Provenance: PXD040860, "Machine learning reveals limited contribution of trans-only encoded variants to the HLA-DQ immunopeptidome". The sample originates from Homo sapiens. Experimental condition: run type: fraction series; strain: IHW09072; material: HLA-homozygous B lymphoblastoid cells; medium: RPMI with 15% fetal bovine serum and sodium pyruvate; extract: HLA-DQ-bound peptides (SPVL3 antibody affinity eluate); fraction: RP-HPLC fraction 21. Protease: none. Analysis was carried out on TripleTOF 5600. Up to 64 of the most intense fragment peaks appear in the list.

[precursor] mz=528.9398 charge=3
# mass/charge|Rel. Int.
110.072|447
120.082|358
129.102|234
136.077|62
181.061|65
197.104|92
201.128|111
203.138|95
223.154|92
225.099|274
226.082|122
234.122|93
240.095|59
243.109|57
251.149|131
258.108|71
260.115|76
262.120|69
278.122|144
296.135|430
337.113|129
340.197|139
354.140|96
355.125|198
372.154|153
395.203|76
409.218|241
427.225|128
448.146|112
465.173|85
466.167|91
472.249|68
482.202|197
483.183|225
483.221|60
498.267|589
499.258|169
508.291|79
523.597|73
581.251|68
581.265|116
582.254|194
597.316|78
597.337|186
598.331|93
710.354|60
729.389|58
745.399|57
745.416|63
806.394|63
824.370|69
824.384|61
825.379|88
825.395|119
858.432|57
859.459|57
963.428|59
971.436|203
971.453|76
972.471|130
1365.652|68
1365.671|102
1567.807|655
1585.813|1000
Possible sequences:
- QNEQVKNFVASHIA (prob. 99%)
Molecular formula: C69H109N21O22
Calculated monoisotopic mass: 1583.8056 Da
Mass error: -5.1 ppm
Bond coverage: 8 of 13
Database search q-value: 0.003
Source protein: Apolipoprotein B-100 (APOB, P04114)
Organism: Homo sapiens
Precursor neutral mass: 1583.798 Da
Residues whose order the peaks leave open: Q1-N2, Q4-K6, N7-F8, I13-A14
Peak assignments: H immonium 110.072; F immonium 120.082; y2 203.138; internal HI-CO 223.154; b2-H2O 225.099; b2-NH3 226.082; internal NF-CO 234.122; b2 243.109; internal HI 251.149; internal EQ 258.108; internal NF 262.120; internal ASH-H2O 278.122; internal ASH 296.135; y3 340.197; b3-H2O 354.140; b3-NH3 355.125; b3 372.154; internal VASH 395.203; y4-H2O 409.218; y4 427.225; b4-H2O 482.202; b4-NH3 483.183; y5 498.267; b5-H2O 581.265; b5-NH3 582.254; y6 597.337; y11-H2O++ 598.331; b6-NH3 710.354; b7-NH3 824.384; y8 858.432; b8-NH3 971.453; b12-NH3 1365.652